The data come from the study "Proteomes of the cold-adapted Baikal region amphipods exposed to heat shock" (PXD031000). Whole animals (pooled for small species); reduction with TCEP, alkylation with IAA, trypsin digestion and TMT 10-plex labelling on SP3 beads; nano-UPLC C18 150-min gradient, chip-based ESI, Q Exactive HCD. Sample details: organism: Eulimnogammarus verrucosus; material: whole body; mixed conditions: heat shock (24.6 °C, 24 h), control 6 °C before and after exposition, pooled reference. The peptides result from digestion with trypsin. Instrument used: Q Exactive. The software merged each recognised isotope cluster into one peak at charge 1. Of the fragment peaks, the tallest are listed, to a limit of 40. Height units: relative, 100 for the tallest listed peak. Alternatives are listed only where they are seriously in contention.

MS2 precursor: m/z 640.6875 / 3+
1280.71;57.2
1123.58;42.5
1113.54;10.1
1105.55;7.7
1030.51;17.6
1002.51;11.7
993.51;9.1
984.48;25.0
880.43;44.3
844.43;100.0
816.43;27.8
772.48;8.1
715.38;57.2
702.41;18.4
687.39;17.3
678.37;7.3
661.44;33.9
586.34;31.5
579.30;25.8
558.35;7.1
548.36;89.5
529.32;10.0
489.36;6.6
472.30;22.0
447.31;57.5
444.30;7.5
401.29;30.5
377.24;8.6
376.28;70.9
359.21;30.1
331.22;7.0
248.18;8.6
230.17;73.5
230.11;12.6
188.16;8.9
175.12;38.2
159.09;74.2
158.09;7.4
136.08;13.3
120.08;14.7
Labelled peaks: [(376.28, "y1 +K[TMT6plex]"), (447.31, "y2 +A"), (548.36, "y3 +T"), (661.44, "y4 +I"), (359.21, "b1 +[TMT6plex]-E"), (472.30, "b2 +I"), (586.34, "b3 +N"), (715.38, "b4 +E"), (844.43, "b5 +E"), (1030.51, "b6 +W"), (772.48, "y5-NH3"), (1113.54, "b7-H2O"), (331.22, "a1"), (444.30, "a2"), (558.35, "a3"), (687.39, "a4"), (816.43, "a5"), (1002.51, "a6"), (230.11, "internal TQ"), (159.09, "Imm-W"), (230.17, "tag ion")]
Peptide call: [TMT6plex]-EINEEWTQITAK[TMT6plex] - 0.99
Modified residues: a TMT 6/10/11-plex tag on the N-terminus and a TMT 6/10/11-plex tag on K12
Calculated mass: 1919.0406 Da
Bond coverage: 10 of 11
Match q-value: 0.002
Order taken from the database: T7-Q8